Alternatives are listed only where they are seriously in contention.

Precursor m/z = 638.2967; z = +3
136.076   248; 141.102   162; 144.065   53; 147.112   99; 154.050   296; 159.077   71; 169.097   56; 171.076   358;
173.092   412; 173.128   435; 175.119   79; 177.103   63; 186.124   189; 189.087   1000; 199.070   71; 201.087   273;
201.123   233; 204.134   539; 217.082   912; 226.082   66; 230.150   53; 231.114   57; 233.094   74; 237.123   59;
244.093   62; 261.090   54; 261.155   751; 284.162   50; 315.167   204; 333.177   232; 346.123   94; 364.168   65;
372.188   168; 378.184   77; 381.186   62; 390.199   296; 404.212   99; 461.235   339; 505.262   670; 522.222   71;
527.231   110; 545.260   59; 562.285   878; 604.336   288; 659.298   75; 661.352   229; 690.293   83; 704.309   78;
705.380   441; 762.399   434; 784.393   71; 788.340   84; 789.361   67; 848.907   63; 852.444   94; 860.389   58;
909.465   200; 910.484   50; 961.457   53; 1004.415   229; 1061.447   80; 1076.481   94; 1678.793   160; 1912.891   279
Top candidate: SEETKENE(cam)GFTVTAEGK - very weak, 35%; alternatively SEETKENEGFTVTAEGK(cam) - very weak, 20%; alternatively SEETKENEGFTVTAE(cam)GK - very weak, 10%; alternatively SEETK(cam)ENEGFTVTAEGK - very weak, 5%
These differ only in where the modification sits.
Peak assignments (top candidate): y1 at 147.112, internal TA at 173.092, internal TV-CO at 173.128, y2-H2O at 186.124, a2 at 189.087, b2-H2O at 199.070, internal AE at 201.087, internal TV at 201.123, y2 at 204.134, b2 at 217.082, internal EN-H2O at 226.082, internal TK at 230.150, internal EN at 244.093, y3-H2O at 315.167, y3 at 333.177, b3 at 346.123, internal KEN at 372.188, y4 at 404.212, y5 at 505.262, b9-H2O++ at 522.222, y6 at 604.336, b6 at 704.309, y7 at 705.380, y14++ at 784.393, y15++ at 848.907, y8 at 852.444, y9 at 909.465, b8 at 1004.415, b9 at 1061.447, y15-H2O at 1678.793

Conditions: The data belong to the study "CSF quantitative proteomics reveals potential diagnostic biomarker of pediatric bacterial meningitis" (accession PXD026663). Sampled organism(s): Homo sapiens. The sample: material: cerebrospinal fluid. The sample was digested using trypsin. Note that the instrument was Q Exactive. Peaks come from MaxQuant's processed lists, in which most multiply charged fragments are given as 1+.